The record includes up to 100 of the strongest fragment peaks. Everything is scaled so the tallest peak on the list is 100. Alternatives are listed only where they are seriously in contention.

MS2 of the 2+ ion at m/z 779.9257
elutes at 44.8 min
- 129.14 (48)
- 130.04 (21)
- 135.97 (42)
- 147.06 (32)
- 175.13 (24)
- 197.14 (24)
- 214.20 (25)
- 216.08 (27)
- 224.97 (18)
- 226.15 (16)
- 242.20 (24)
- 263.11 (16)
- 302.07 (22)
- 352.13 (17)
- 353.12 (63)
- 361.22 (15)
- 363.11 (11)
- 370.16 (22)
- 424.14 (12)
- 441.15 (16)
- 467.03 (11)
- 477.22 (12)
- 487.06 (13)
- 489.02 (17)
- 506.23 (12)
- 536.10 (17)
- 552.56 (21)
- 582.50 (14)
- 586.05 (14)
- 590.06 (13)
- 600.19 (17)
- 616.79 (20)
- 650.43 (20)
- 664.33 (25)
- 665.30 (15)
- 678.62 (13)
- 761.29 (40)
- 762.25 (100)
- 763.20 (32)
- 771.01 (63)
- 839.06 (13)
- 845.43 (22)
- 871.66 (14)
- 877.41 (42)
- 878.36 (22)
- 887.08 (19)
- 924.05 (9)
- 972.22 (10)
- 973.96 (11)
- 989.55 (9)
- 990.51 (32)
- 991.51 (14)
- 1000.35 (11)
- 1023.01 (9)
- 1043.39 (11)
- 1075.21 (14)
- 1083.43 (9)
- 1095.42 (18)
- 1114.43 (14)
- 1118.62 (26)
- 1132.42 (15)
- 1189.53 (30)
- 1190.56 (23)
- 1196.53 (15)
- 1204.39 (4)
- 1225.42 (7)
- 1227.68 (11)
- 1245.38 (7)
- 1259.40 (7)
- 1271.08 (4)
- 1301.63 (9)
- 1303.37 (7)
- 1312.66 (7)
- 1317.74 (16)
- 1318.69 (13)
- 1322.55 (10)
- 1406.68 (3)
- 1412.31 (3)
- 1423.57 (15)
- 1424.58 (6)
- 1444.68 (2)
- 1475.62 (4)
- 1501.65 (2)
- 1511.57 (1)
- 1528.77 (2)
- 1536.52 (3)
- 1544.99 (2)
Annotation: 147.06 is y1, 361.22 is y3, 877.41 is y8, 990.51 is y9, 1118.62 is y10, 1189.53 is y11, 1317.74 is y12, 242.20 is b2, 370.16 is b3, 441.15 is b4, 129.14 is y1-18, 352.13 is b3-18, 353.12 is b3-17, 424.14 is b4-17, 664.33 is b6-18, 214.20 is a2, 771.01 is prec-18^2+, 878.36 is y8 M+1, 991.51 is y9 M+1, 1190.56 is y11 M+1, 1318.69 is y12 M+1
Proposed sequence: QLQAQISNSEVTIK, probability 0.99
Mods: none | Monoisotopic mass: 1557.8362 Da | Backbone bonds with an ion: 7 of 13 | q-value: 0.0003 | Measured neutral mass: 1557.837 Da | Order taken from the database: Q1-L2, S7-V11, T12-I13

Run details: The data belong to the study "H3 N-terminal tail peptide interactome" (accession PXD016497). In terms of species, the sample is from Xenopus laevis. The sample: material: egg extract; extract: biotinylated H3.3 N-terminal tail peptide pull-down, streptavidin beads. Enzymatic digestion was performed using trypsin. The instrument was Orbitrap Fusion, and the fragmentation method was HCD. Fragments were measured at unit resolution, so match them within 0.5 m/z.